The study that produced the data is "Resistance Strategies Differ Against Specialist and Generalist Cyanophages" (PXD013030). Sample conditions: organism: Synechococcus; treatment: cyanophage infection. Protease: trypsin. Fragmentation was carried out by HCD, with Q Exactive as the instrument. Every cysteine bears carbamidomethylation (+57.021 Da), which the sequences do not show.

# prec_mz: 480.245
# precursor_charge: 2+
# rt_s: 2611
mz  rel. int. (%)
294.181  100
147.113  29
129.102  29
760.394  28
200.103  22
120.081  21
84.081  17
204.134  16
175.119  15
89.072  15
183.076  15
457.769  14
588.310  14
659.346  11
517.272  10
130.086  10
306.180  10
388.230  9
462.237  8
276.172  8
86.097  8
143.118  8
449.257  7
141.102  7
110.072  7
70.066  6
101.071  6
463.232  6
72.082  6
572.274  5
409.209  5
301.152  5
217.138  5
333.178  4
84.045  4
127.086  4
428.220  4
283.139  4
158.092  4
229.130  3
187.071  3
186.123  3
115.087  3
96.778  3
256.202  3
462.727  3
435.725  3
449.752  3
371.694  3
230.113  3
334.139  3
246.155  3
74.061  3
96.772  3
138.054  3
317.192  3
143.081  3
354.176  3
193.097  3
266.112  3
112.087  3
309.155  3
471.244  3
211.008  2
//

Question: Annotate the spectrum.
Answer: 175.12 = y1 +R, 246.16 = y2 +A, 317.19 = y3 +A, 388.23 = y4 +A, 517.27 = y5 +E, 588.31 = y6 +A, 659.35 = y7 +A, 760.39 = y8 +T, 200.10 = b2 +AQ, 301.15 = b3 +T, 572.27 = b6 +AAE, 158.09 = y1-NH3, 229.13 = y2-NH3, 371.69 = y8-H2O 2+, 435.73 = y9-H2O 2+, 183.08 = b2-NH3, 283.14 = b3-H2O, 354.18 = b4-H2O, 471.24 = p-H2O 2+, 74.06 = immonium T, 84.05 = immonium E-H2O, 101.07 = immonium Q, 112.09 = immonium R-NH3

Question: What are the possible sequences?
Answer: {"AQTAAEAAAR": "probable"}

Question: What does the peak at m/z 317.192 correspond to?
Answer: The peak at m/z 317.192 is the ion y3, which here means the last 3 residues (AAR), charge 1+.

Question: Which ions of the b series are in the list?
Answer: b2, b3 and b6.